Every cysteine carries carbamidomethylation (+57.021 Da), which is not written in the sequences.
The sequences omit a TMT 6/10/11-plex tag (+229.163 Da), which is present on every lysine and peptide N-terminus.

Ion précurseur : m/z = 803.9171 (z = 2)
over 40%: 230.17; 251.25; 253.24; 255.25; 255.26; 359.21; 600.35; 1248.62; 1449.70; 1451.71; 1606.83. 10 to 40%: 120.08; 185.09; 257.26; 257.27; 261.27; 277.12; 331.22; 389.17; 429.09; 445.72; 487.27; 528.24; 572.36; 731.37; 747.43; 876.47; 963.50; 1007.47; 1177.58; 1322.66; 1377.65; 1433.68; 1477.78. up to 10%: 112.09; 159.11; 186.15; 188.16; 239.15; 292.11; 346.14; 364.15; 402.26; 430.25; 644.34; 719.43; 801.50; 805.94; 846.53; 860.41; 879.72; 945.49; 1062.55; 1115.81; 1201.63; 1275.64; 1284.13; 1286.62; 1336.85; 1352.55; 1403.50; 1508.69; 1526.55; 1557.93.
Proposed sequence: EAGIFESVRPSGE
Reliability: high, 99%
Formula: C67[13C]4H112N17[15N]O24 | Calculated mass: 1605.8201 Da | Bonds covered: 10 of 12 | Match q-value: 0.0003 | Protein match: Cytochrome c oxidase subunit 6C (A0A3Q2DUV9) | Organism: Cyprinodon variegatus | Neutral mass: 1605.820 Da | Order not fixed by the main ion series: S11-E13
Marked peaks:
112.09: imm(R-NH3)
120.08: imm(F)
230.17: whole tag
292.11: y3
331.22: a1
346.14: internal FES-H2O
359.21: b1
364.15: internal FES
389.17: y4
402.26: a2
430.25: b2
487.27: b3
528.24: y5-NH3
572.36: a4
600.35: b4
644.34: y6
719.43: a5
731.37: y7
747.43: b5
860.41: y8
876.47: b6
945.49: b7-H2O
963.50: b7
1007.47: y9
1062.55: b8
1177.58: y11
1201.63: b9-NH3
1248.62: y12
1606.83: p

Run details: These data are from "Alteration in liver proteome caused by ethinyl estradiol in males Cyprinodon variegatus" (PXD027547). Material from Cyprinodon variegatus was analysed. Liver proteins extracted in urea/thiourea/CHAPS by sonication, acetone precipitated, trypsin digested, TMT10-plex labelled, pooled, high-pH reversed-phase fractionated into 8 fractions; nanoLC (EASY-nLC) ESI-MS/MS on LTQ Orbitrap Elite. Proteins were digested with trypsin. The peptides were measured on LTQ Orbitrap Elite.